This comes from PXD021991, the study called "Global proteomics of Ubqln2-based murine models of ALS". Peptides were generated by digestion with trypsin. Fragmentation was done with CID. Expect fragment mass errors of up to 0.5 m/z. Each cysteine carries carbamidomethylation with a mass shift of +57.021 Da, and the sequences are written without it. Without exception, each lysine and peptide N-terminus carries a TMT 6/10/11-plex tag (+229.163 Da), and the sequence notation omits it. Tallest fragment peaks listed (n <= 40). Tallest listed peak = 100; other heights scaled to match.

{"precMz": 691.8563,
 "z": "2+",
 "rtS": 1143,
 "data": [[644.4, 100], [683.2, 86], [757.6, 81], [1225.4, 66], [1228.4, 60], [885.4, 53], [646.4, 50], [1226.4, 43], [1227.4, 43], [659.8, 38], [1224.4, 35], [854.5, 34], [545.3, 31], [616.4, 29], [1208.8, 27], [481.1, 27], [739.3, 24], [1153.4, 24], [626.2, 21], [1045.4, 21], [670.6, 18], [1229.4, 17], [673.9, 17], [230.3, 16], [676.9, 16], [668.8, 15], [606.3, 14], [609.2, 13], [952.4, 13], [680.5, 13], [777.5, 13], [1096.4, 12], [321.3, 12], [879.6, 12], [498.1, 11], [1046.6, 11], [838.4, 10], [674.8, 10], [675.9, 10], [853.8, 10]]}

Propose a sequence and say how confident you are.
GGSNVIQCYR [0.99]

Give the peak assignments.
y2-NH3 321.3 | y3-NH3 481.1 | y3 498.1 | b4 545.3 | y4-NH3 609.2 | y4 626.2 | b5 644.4 | p-H2O++ 683.2 | y5 739.3 | b6 757.6 | y6 838.4 | b7 885.4 | y7 952.4 | b8 1045.4 | b8 13C 1046.6 | y9 1096.4 | b9 1208.8

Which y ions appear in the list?
y3, y4, y5, y6, y7 and y9.

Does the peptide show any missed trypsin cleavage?
No missed sites.